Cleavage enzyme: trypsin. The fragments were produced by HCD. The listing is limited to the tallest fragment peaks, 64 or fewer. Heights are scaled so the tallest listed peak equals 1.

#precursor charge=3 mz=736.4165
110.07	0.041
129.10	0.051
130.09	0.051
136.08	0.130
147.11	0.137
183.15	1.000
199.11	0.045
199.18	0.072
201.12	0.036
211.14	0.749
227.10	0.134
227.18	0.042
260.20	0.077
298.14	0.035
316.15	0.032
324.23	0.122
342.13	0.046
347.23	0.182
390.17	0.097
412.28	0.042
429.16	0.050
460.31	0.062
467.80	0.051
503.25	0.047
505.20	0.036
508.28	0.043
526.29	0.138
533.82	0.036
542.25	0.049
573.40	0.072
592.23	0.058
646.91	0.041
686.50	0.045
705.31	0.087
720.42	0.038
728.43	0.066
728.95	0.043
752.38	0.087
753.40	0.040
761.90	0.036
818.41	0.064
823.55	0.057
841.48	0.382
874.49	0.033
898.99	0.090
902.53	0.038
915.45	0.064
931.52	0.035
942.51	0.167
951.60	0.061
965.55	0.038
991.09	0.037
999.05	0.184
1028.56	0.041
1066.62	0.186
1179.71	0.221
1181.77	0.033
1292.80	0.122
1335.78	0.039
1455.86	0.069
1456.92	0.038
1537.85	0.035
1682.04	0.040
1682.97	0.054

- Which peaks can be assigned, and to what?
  [(183.15, "a2"), (211.14, "b2"), (841.48, "y14 2+"), (1179.71, "y10"), (1066.62, "y9"), (999.05, "y17 2+"), (347.23, "y3"), (942.51, "y16 2+"), (526.29, "b5"), (147.11, "y1"), (227.10, "int PE"), (136.08, "imm Y"), (1292.80, "y11"), (324.23, "b3"), (390.17, "int PEY"), (898.99, "y15 2+"), (752.38, "b7"), (260.20, "y2"), (199.18, "int II-CO"), (573.40, "y5"), (1455.86, "y12"), (728.43, "y12 2+"), (915.45, "b8"), (460.31, "y4"), (951.60, "y8"), (129.10, "y1-H2O"), (130.09, "y1-NH3"), (467.80, "y8-NH3 2+"), (429.16, "int SDPE"), (503.25, "int PEYL"), (342.13, "int DPE"), (199.11, "int PE-CO"), (508.28, "b5-H2O"), (412.28, "y7 2+"), (227.18, "int II"), (110.07, "imm H"), (201.12, "int IS"), (533.82, "y9 2+"), (298.14, "int ISD-H2O"), (316.15, "int ISD")]

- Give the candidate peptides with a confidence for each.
  PIISDPEYLLDQHILISIK
Conf.: very strong

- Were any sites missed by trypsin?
  No missed sites.